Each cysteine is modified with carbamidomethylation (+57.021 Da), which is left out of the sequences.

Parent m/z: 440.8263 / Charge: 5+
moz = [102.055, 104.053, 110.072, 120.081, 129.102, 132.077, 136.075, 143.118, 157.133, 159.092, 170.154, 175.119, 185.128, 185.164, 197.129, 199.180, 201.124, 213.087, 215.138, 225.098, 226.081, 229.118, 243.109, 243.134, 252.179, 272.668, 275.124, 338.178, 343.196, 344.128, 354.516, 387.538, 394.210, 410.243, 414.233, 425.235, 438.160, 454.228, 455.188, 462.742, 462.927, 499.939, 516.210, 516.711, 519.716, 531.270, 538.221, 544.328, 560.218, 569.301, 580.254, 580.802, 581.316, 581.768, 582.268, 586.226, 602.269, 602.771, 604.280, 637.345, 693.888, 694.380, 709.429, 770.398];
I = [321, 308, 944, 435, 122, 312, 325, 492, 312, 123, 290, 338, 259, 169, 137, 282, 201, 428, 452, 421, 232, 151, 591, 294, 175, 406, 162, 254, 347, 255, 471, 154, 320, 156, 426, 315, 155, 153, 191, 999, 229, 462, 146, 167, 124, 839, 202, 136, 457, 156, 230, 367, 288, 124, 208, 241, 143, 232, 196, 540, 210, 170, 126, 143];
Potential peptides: {"NQPDMVELLVHHGADVNRR": "confident"}
Modified residues: none
Chemical formula: C92H150N32O29S
Monoisotopic mass: 2199.0967 Da
Intensity explained: 57%
Backbone bonds with an ion: 11 of 18
Organism: Homo sapiens
Measured neutral mass: 2199.095 Da
Explained peaks:
mz,ion
102.055,immonium E
104.053,immonium M
110.072,immonium H
175.119,y1
201.124,int(VE-CO)
213.087,int(PD)
215.138,int(EL-CO)
225.098,b2-H2O
226.081,b2-NH3
229.118,int(VE)
243.109,b2
243.134,int(EL)
272.668,y4++
275.124,int(HH)
344.128,int(PDM)
354.516,y9+++
387.538,y10+++
394.210,y7++
425.235,y11+++
438.160,b4-NH3
454.228,y8-NH3++
455.188,b4
462.742,y8++
462.927,y12+++
531.270,y9++
544.328,y4
580.802,y10++
586.226,b5
637.345,y11++
693.888,y12++

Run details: The sample was obtained from Homo sapiens. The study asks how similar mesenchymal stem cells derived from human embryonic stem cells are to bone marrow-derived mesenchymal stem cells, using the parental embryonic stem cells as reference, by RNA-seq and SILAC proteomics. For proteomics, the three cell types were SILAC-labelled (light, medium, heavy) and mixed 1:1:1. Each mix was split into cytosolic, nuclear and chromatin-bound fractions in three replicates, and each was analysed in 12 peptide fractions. Experimental condition: material: cultured cells; method: SILAC triplex (light, medium, heavy), Q Exactive HCD DDA; mixed cell types: embryonic stem cells, embryonic stem cell-derived MSC, bone marrow-derived MSC; extract: cytosolic protein fraction; fraction: 6. Proteins were subjected to digestion with trypsin. Frag. method: HCD.